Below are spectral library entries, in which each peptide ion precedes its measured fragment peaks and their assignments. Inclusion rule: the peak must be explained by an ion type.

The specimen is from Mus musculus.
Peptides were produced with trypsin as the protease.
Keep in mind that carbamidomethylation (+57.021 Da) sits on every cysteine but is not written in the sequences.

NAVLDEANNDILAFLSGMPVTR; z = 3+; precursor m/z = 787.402
-----
add_peak(104.053, 4) [immonium M]
add_peak(120.081, 64) [immonium F]
add_peak(157.133, 4) [internal LA-CO]
add_peak(158.092, 13) [a(2)]
add_peak(175.119, 14) [y(1)]
add_peak(185.128, 8) [internal LA]
add_peak(186.087, 21) [b(2)]
add_peak(191.117, 4) [internal AF-CO]
add_peak(201.123, 4) [internal LS]
add_peak(219.112, 5) [internal AF]
add_peak(233.165, 9) [internal FL-CO]
add_peak(257.161, 7) [a(3)]
add_peak(261.160, 5) [internal FL]
add_peak(267.146, 4) [b(3)-H2O]
add_peak(276.166, 3) [y(2)]
add_peak(285.155, 43) [b(3)]
add_peak(332.195, 3) [internal LAF]
add_peak(344.119, 4) [internal NND]
add_peak(358.160, 3) [internal LDE]
add_peak(398.239, 5) [b(4)]
add_peak(415.157, 3) [internal ANND]
add_peak(455.260, 8) [y(4)-NH3]
add_peak(472.287, 40) [y(4)]
add_peak(513.268, 3) [b(5)]
add_peak(603.328, 14) [y(5)]
add_peak(660.348, 67) [y(6)]
add_peak(713.346, 5) [b(7)]
add_peak(729.369, 4) [y(7)-H2O]
add_peak(747.380, 100) [y(7)]
add_peak(842.461, 3) [y(8)-H2O]
add_peak(860.466, 42) [y(8)]
add_peak(989.526, 3) [y(9)-H2O]
add_peak(1007.533, 33) [y(9)]
add_peak(1039.437, 5) [b(10)-NH3]
add_peak(1056.457, 28) [b(10)]
add_peak(1078.571, 30) [y(10)]
add_peak(1151.533, 3) [b(11)-H2O]
add_peak(1152.516, 5) [b(11)-NH3]
add_peak(1169.545, 21) [b(11)]
add_peak(1191.652, 17) [y(11)]
add_peak(1336.637, 3) [b(13)-NH3]
add_peak(1353.659, 5) [b(13)]
add_peak(1419.771, 3) [y(13)]
-----
Conf.: firm, 99%